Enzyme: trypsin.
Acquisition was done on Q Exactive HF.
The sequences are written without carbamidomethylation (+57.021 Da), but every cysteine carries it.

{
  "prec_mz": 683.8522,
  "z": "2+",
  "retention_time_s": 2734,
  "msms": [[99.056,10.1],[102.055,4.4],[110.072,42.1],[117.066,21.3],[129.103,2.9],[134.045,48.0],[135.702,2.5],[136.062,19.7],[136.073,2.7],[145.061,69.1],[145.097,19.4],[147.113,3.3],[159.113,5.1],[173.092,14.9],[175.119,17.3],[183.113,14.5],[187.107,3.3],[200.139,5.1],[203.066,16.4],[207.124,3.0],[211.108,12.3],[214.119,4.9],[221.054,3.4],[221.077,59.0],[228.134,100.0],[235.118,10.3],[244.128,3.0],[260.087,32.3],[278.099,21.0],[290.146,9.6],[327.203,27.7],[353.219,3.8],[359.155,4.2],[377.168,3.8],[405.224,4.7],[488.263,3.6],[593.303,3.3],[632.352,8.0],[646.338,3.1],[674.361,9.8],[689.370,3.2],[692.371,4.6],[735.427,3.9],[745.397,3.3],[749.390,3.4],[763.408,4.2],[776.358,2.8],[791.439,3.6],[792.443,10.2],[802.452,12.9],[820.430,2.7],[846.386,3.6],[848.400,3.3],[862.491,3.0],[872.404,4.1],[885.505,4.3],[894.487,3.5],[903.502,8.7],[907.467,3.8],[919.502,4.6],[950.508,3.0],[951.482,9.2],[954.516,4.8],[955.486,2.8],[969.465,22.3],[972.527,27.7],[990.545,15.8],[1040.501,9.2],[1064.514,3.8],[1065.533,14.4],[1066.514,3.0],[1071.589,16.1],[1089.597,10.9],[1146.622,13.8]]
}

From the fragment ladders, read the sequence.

Converting the precursor at m/z 683.8522 (2+) to neutral mass gives 1365.690 Da.

In the y series, reading runs from the C-terminus and begins at water plus a proton (19.018):
y1 134.045: +115.027 = D
y2 221.077: +87.032 = S
y3 278.099: +57.022 = G
y4 377.168: +99.069 = V
y? 872.404: +495.236 = residues left unassigned
y? 969.465: +97.061 = P
y? 1040.501: +71.036 = A
Final y -> MH+: 326.20 = residues left unassigned

b ions read from the N-terminal end; the starting point is a proton (1.007):
b2 228.134: +227.127 = possibly A + R, or L/I + N, or Q + V
b3 327.203: +99.069 = V
b? 632.352: +305.149 = residues left unassigned
b? 689.370: +57.018 = G
b? 802.452: +113.082 = L/I
b? 903.502: +101.050 = T
b? 990.545: +87.043 = S
b? 1089.597: +99.052 = V
b? 1146.622: +57.025 = G
Delta mass, final b ion to full peptide (MH+ minus water): 202.06 = possibly A + M, or D + S

Given the precursor mass, the b ion at 632.352 and the y ion at 872.404 break bonds that are 137.05 apart: H

From these steps alone: [227.127]VAPHGLTSVGSD. L stands for leucine or isoleucine, which have the same mass.

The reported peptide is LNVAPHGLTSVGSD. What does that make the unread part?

Gap 227.127 -> LN (227.127)
Total: 1365.689 Da calculated, 1365.690 Da from the precursor.

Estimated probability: 99%
Marked peaks: 110.072 imm H; 117.066 GS-CO internal; 134.045 y1; 145.061 GS internal; 159.113 SV-CO internal; 187.107 SV internal; 200.139 a2; 203.066 y2-H2O; 207.124 PH-CO internal; 211.108 b2-NH3; 214.119 NV internal; 221.077 y2; 228.134 b2; 235.118 PH internal; 244.128 SVG internal; 260.087 y3-H2O; 278.099 y3; 327.203 b3; 359.155 y4-H2O; 377.168 y4; 405.224 VAPH internal; 593.303 PHGLTS internal; 632.352 b6; 689.370 b7; 802.452 b8; 872.404 y9; 885.505 b9-H2O; 903.502 b9; 969.465 y10; 972.527 b10-H2O; 990.545 b10; 1040.501 y11; 1071.589 b11-H2O; 1089.597 b11; 1146.622 b12